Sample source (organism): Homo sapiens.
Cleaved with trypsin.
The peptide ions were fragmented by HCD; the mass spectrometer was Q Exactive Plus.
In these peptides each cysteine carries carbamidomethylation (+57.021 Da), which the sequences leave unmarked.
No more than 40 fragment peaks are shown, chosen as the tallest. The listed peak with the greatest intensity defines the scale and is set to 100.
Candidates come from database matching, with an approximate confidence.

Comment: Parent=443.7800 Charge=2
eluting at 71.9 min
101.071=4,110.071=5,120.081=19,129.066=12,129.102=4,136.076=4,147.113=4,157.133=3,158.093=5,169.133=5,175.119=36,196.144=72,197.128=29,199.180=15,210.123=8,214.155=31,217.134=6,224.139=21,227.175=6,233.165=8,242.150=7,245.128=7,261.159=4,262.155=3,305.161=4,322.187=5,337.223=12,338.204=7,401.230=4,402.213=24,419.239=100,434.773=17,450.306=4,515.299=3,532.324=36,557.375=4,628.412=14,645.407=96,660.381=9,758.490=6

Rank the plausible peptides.
#1 QILLPFR 99%

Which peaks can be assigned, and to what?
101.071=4 a1,110.071=5 ?,120.081=19 Imm-F,129.066=12 ?,129.102=4 ?,136.076=4 ?,147.113=4 ?,157.133=3 ?,158.093=5 y1-NH3,169.133=5 ?,175.119=36 y1,196.144=72 ?,197.128=29 ?,199.180=15 internal-IL-CO,210.123=8 ?,214.155=31 a2,217.134=6 internal-PF-CO,224.139=21 b2-H2O,227.175=6 internal-IL,233.165=8 ?,242.150=7 b2,245.128=7 internal-PF,261.159=4 ?,262.155=3 ?,305.161=4 y2-NH3,322.187=5 y2,337.223=12 b3-H2O,338.204=7 b3-NH3,401.230=4 y3-H2O,402.213=24 y3-NH3,419.239=100 y3,434.773=17 precursor-H2O^2,450.306=4 b4-H2O,515.299=3 y4-NH3,532.324=36 y4,557.375=4 ?,628.412=14 ?,645.407=96 y5,660.381=9 ?,758.490=6 y6

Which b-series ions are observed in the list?
b2.

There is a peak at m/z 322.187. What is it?
The ion y2 gives the peak at m/z 322.187; it corresponds to the last 2 residues (FR), charge 1+.